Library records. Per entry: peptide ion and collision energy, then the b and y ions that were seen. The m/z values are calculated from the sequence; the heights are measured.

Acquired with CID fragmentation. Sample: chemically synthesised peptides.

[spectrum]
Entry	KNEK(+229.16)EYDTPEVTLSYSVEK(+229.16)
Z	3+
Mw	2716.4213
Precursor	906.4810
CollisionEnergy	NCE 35
m/z (Th)	RelativeIntensity	annotation
376.276	6	y1
505.318	6	y2
604.387	5	y3
619.317	100	b8 2+
627.861	1	y9 2+
691.419	11	y4
692.382	3	y10 2+
729.446	1	b4
732.364	9	b10 2+
740.908	4	y11 2+
781.899	11	b11 2+
791.432	4	y12 2+
832.422	9	b12 2+
848.946	3	y13 2+
854.482	12	y5
858.488	14	b5
888.964	16	b13 2+
932.481	8	b14 2+
941.514	13	y6
1014.012	2	b15 2+
1054.598	4	y7
1057.528	6	b16 2+
1107.062	1	b17 2+
1155.646	6	y8
1171.584	5	b18 2+
1237.626	7	b8
1238.149	3	y17 2+
1254.714	2	y9
1463.722	1	b10
1480.810	21	y11

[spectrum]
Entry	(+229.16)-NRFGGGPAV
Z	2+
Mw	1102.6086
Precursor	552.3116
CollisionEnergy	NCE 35
m/z (Th)	RelativeIntensity	annotation
189.123	2	y2
286.176	9	y3
343.198	6	y4
344.213	15	b1
352.706	2	b4 2+
381.216	7	b5 2+
400.219	4	y5
409.727	13	b6 2+
457.241	8	y6
458.254	31	b7 2+
493.772	100	b8 2+
500.314	10	b2
604.309	4	y7
647.383	4	b3
704.404	6	b4
760.410	8	y8
761.426	6	b5
818.447	8	b6
986.537	2	b8

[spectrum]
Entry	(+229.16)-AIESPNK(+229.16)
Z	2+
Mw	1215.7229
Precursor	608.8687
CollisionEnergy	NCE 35
m/z (Th)	RelativeIntensity	annotation
301.207	48	b1
337.705	2	y4 2+
376.276	29	y1
414.291	39	b2
490.319	14	y2
543.334	100	b3
587.371	74	y3
630.366	40	b4
674.403	83	y4
727.419	3	b5
803.446	57	y5
841.462	13	b6
916.530	34	y6

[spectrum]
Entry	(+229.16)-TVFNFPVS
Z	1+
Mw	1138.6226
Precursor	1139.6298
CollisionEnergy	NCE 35
m/z (Th)	RelativeIntensity	annotation
331.218	2	b1
430.286	6	b2
577.355	10	b3
691.398	45	b4
838.466	100	b5
935.519	6	b6
1034.587	35	b7

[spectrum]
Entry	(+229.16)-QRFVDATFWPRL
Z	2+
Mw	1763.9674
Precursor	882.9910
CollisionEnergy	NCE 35
m/z (Th)	RelativeIntensity	annotation
288.203	5	y2
358.229	17	b1
385.256	18	y3
445.748	3	y7 2+
473.769	3	b6 2+
514.330	39	b2
524.293	3	b7 2+
571.335	18	y4
626.330	5	y10 2+
661.398	36	b3
690.867	9	b9 2+
704.380	11	y11 2+
718.404	18	y5
739.393	8	b10 2+
760.467	41	b4
819.451	18	y6
875.494	100	b5
890.488	91	y7
946.531	11	b6
1005.515	15	y8
1047.578	14	b7
1104.584	12	y9
1194.647	14	b8
1251.652	14	y10
1380.726	33	b9
1407.753	2	y11

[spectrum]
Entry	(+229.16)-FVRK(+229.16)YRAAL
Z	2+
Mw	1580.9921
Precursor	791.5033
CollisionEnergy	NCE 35
m/z (Th)	RelativeIntensity	annotation
377.239	4	b1
430.277	2	y4
476.307	4	b2
495.337	2	b4 2+
553.853	2	y7 2+
576.868	3	b5 2+
593.341	6	y5
603.388	4	y8 2+
632.408	9	b3
654.919	34	b6 2+
690.437	7	b7 2+
725.956	100	b8 2+
950.598	10	y6
989.666	2	b4
1106.700	1	y7
1152.729	3	b5
1205.768	1	y8

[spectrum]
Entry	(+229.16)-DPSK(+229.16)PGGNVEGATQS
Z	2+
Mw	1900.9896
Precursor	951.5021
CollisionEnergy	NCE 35
m/z (Th)	RelativeIntensity	annotation
335.156	1	y3
345.197	77	b1
529.282	2	b3
592.257	5	y6
606.343	23	b8 2+
655.877	19	b9 2+
691.326	2	y7
720.398	97	b10 2+
730.881	2	y13 2+
748.909	38	b11 2+
779.407	16	y14 2+
784.428	77	b12 2+
805.369	9	y8
834.951	67	b13 2+
862.390	3	y9
886.540	67	b4
898.981	100	b14 2+
919.412	27	y10
1016.464	56	y11
1040.614	8	b6
1097.635	6	b7
1211.678	6	b8
1310.747	11	b9
1373.722	5	y12
1439.789	5	b10
1460.754	3	y13
1496.811	2	b11
1557.807	85	y14
1567.848	7	b12

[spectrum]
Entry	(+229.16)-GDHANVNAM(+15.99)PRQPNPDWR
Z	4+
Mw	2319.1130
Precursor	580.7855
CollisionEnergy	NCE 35
m/z (Th)	RelativeIntensity	annotation
270.142	13	b3 2+
305.661	9	b4 2+
344.164	3	y5 2+
361.198	74	y2
362.682	40	b5 2+
389.200	2	y9 3+
392.690	1	y6 2+
402.219	8	b2
412.217	14	b6 2+
469.238	8	b7 2+
470.237	5	b11 3+
504.757	19	b8 2+
512.923	3	b12 3+
532.928	1	y13 3+
534.770	2	y8 2+
539.278	14	b3
545.274	6	b13 3+
570.943	6	y14 3+
573.278	4	y4
583.297	8	y9 2+
594.622	3	y15 3+
610.315	3	b4
615.639	1	b15 3+
626.801	3	b10 2+
640.308	3	y16 3+
653.981	100	b16 3+
656.814	2	y10 2+
678.650	1	y17 3+
692.333	13	y11 2+
704.851	1	b11 2+
716.008	2	b17 3+
724.358	2	b5
749.354	31	y12 2+
768.881	4	b12 2+
784.374	2	y6
798.889	16	y13 2+
823.426	3	b6
855.910	20	y14 2+
874.428	6	b14 2+
891.429	3	y15 2+
959.958	1	y16 2+

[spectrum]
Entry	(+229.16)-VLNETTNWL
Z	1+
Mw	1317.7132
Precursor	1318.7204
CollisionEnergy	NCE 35
m/z (Th)	RelativeIntensity	annotation
442.323	6	b2
556.366	11	b3
685.408	25	b4
786.456	23	b5
887.504	23	b6
990.489	2	y8
1001.547	83	b7
1187.626	100	b8

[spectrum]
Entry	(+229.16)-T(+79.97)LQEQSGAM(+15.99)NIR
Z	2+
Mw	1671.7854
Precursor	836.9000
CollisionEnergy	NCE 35
m/z (Th)	RelativeIntensity	annotation
288.203	5	y2
402.246	9	y3
411.184	31	b1
446.719	4	y8 2+
511.240	2	y9 2+
524.268	4	b2
549.281	7	y4
575.269	5	y10 2+
620.318	7	y5
631.812	3	y11 2+
652.327	27	b3
677.340	24	y6
764.372	100	y7
781.369	50	b4
892.431	40	y8
909.428	24	b5
996.460	2	b6
1021.473	39	y9
1053.482	4	b7
1124.519	11	b8
1149.532	38	y10
1262.616	65	y11
1271.554	3	b9
1385.597	10	b10
1498.681	13	b11

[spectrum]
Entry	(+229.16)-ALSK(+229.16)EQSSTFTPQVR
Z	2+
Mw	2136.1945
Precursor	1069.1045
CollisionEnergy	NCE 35
m/z (Th)	RelativeIntensity	annotation
301.207	5	b1
402.246	3	y3
414.291	16	b2
499.299	70	y4
501.323	6	b3
600.346	27	y5
601.861	4	b7 2+
645.377	4	b8 2+
695.901	13	b9 2+
747.415	26	y6
769.435	13	b10 2+
818.946	16	y12 2+
819.959	45	b11 2+
848.462	21	y7
858.581	29	b4
862.462	39	y13 2+
868.485	6	b12 2+
919.004	48	y14 2+
932.514	39	b13 2+
935.495	29	y8
982.049	35	b14 2+
987.624	73	b5
1022.527	42	y9
1115.682	34	b6
1150.585	70	y10
1202.714	19	b7
1279.628	44	y11
1289.747	17	b8
1390.794	25	b9
1537.863	42	b10
1636.886	12	y12
1638.910	100	b11
1723.918	38	y13
1837.002	22	y14
1864.022	14	b13
1963.090	42	b14

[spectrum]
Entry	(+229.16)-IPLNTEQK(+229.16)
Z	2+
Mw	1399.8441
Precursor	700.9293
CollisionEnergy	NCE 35
m/z (Th)	RelativeIntensity	annotation
343.254	28	b1
376.276	4	y1
504.334	8	y2
529.806	8	y7 2+
553.391	2	b3
633.377	2	y3
667.434	2	b4
734.425	4	y4
848.468	6	y5
897.524	5	b6
961.552	2	y6
1025.583	2	b7
1058.604	100	y7

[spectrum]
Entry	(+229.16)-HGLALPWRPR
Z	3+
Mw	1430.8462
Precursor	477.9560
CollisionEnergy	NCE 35
m/z (Th)	RelativeIntensity	annotation
175.119	8	y1
184.118	2	b1 2+
212.629	2	b2 2+
214.640	1	y3 2+
269.171	26	b3 2+
272.172	12	y2
304.690	58	b4 2+
307.680	2	y4 2+
356.206	100	y5 2+
361.232	5	b5 2+
367.229	7	b1
409.758	2	b6 2+
412.748	10	y6 2+
424.251	13	b2
428.273	5	y3
448.267	9	y7 2+
504.809	4	y8 2+
533.319	20	y9 2+
537.335	23	b3
580.848	14	b8 2+
608.372	84	b4
614.352	9	y4
629.375	21	b9 2+
711.405	57	y5
721.456	42	b5
824.489	2	y6